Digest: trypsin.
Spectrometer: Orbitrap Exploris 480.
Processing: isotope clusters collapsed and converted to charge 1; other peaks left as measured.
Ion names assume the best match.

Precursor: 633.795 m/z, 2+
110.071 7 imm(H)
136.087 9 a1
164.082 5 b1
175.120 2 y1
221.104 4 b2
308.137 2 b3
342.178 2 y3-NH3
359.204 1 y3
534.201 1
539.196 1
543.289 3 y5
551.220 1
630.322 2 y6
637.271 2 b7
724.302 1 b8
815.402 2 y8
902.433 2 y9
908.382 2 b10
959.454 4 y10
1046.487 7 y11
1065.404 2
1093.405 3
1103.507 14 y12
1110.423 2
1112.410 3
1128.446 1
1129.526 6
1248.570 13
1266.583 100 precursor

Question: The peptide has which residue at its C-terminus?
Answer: Arginine (R).

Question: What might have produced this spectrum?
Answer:
1. [Delta:H(2)C(2)]-HGSGSGQSPSPSR | fairly high

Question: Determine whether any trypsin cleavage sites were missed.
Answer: No missed cleavages.

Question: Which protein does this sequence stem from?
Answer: Hornerin (HRNR, Q86YZ3), residues 533 to 545.

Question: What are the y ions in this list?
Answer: y1, y3, y5, y6, y8, y9, y10, y11 and y12.

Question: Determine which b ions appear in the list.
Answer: b1, b2, b3, b7, b8 and b10.